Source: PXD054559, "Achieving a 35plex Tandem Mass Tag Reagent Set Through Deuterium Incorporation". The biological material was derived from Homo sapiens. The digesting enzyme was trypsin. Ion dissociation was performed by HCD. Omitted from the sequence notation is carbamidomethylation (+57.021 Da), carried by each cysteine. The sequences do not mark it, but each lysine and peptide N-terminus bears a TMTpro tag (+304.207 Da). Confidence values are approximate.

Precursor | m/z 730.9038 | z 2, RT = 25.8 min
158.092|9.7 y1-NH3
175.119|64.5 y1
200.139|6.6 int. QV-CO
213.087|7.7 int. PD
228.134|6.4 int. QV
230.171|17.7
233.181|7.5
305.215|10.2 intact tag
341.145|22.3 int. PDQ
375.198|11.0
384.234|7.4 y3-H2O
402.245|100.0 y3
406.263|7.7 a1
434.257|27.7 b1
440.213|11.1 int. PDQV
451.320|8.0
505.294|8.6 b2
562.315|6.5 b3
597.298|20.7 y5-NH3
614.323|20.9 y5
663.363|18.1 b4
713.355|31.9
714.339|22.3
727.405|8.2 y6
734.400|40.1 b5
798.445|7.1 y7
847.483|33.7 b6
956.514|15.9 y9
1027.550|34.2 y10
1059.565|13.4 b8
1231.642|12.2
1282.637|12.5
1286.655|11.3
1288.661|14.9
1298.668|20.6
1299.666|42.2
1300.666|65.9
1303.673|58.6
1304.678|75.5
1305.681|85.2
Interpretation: EAGTALPDQVR (prob. 0.99)
PTMs: only the fixed ones
Chemical formula: C56[13C]7H106N16[15N]2O21
Theoretical neutral mass: 1459.7955 Da
Precursor error: -1.7 ppm
Bond coverage: 8 of 10
Protein match: Isoform 2 of Suppressor of IKBKE 1 (SIKE1, Q9BRV8-2)
Measured neutral mass: 1459.793 Da